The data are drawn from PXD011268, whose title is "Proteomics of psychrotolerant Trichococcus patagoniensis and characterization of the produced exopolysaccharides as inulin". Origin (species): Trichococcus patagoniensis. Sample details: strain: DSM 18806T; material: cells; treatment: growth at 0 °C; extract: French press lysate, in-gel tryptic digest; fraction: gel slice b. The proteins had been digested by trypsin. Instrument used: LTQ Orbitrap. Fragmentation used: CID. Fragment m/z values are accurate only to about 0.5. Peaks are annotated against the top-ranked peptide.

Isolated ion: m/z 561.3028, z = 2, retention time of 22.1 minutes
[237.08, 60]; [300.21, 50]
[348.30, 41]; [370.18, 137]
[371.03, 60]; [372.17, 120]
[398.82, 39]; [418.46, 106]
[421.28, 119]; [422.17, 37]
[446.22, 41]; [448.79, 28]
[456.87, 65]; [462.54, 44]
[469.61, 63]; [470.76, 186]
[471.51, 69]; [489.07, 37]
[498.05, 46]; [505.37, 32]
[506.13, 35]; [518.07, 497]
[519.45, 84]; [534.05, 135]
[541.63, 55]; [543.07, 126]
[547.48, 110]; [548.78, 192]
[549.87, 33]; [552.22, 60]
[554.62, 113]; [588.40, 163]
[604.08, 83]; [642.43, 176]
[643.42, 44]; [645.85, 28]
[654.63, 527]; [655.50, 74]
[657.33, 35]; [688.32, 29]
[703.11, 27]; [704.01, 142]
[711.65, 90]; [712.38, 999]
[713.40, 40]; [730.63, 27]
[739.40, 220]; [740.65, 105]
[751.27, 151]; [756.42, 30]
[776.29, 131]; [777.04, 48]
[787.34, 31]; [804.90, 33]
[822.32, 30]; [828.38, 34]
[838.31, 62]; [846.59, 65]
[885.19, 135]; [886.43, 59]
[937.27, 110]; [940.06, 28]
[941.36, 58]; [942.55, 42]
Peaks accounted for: 588.40: y6, 751.27: y7 +Y, 822.32: y8 +A, 937.27: y9 +D, 534.05: b5, 704.01: b7 +GI, 787.34: b8-H2O
Top hit: LADAYGITAAR
Certainty: 90%
Modified residues: none
Calculated monoisotopic mass: 1120.5877 Da
Mass error: +3.0 ppm
Share of listed intensity explained: 11%
Cleavages seen: 5 of 10
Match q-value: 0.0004
Protein: Acetolactate synthase (C8U37_10844, A0A2T5IKX7)
Location: 507-517